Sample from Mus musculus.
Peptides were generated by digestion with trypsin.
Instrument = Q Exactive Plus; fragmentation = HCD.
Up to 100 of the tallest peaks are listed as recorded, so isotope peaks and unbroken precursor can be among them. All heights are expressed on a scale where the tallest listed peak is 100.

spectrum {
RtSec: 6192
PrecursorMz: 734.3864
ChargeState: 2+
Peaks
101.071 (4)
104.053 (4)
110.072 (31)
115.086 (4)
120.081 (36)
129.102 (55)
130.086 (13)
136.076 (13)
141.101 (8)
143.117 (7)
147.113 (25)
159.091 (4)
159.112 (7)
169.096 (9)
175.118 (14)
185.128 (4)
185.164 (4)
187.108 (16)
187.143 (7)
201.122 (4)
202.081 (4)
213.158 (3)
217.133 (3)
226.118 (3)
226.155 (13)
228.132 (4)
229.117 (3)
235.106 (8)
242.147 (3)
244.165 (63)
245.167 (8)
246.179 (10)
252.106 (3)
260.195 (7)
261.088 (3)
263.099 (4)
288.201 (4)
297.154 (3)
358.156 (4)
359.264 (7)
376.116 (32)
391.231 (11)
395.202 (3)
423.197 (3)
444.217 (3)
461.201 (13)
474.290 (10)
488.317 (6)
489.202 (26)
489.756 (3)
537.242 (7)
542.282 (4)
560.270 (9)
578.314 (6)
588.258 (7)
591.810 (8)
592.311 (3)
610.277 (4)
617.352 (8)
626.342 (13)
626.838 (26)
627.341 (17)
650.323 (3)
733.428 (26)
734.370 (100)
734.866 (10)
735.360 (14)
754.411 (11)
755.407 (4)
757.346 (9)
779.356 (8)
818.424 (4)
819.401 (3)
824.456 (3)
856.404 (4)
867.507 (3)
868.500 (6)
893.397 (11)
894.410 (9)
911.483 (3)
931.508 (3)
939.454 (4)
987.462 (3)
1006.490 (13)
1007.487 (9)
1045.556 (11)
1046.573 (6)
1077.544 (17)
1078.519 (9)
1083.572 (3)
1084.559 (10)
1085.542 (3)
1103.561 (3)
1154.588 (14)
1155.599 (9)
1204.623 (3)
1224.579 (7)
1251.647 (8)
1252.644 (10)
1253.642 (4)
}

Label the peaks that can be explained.
- H immonium, 110.072
- F immonium, 120.081
- y1-H2O, 129.102
- y1-NH3, 130.086
- y1, 147.113
- y2-H2O, 226.155
- y2, 244.165
- y2 iso1, 245.167
- y3, 391.231
- a4, 395.202
- b4, 423.197
- b5, 537.242
- y10^2+, 591.810
- y10^2+ iso1, 592.311
- b6, 650.323
- b7, 779.356
- y7, 818.424
- b8, 893.397
- y8, 931.508
- b9, 1006.490
- b9 iso1, 1007.487
- y9, 1045.556
- b10, 1077.544
- b11, 1224.579

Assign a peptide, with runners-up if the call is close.
DGIHNLENIAFPK 99%

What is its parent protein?
Proteasome subunit beta type-2 (Psmb2, Q9R1P3), residues 186 to 198.

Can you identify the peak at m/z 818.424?
m/z 818.424 is due to y7, that is, the last 7 residues (ENIAFPK), charge 1+.

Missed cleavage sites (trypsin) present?
None.